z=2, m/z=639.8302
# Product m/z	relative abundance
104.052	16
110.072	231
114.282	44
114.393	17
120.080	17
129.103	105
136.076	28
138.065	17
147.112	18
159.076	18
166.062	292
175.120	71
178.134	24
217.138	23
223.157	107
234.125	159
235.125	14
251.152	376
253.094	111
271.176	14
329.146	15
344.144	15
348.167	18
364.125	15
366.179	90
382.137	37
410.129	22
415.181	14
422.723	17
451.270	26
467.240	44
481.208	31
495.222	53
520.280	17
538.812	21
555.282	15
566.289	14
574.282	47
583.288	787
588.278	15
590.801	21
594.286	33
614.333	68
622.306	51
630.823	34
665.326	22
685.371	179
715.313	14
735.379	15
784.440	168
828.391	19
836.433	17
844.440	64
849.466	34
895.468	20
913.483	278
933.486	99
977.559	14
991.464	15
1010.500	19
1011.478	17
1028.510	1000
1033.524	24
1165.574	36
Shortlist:
* IHDEVAYYIR (0.75)
* LHDEVAYYIR (0.20)
Observed mass: 1277.646 Da
Marked peaks, assuming the first: 175.12 -> y1 +R, 451.27 -> y3 +YI, 614.33 -> y4 +Y, 685.37 -> y5 +A, 784.44 -> y6 +V, 913.48 -> y7 +E, 1028.51 -> y8 +D, 1165.57 -> y9 +H, 583.29 -> y9^2+, 251.15 -> b2 +IH, 366.18 -> b3 +D, 495.22 -> b4 +E, 594.29 -> b5 +V, 665.33 -> b6 +A, 828.39 -> b7 +Y, 991.46 -> b8 +Y, 271.18 -> y2-NH3, 895.47 -> y7-H2O, 1010.50 -> y8-H2O, 1011.48 -> y8-NH3, 574.28 -> y9-H2O^2+, 348.17 -> b3-H2O, 223.16 -> a2, 630.82 -> p-H2O^2+, 253.09 -> int(HD), 364.13 -> int(HDE-H2O), 382.14 -> int(HDE), 415.18 -> int(DEVA), 481.21 -> int(HDEV), 110.07 -> immonium H, 136.08 -> immonium Y

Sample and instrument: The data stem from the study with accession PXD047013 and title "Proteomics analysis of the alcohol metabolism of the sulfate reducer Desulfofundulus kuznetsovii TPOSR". The biological material was derived from Desulfofundulus sp. TPOSR. The sample: strain: TPOSR (DSM 110707); genome: GCF_011393055.1; material: cells; treatment: methanol (20 mM) as electron donor; time: mid-exponential phase. The digestion used trypsin. MS2 spectra: HCD, acquired on Orbitrap Exploris 480.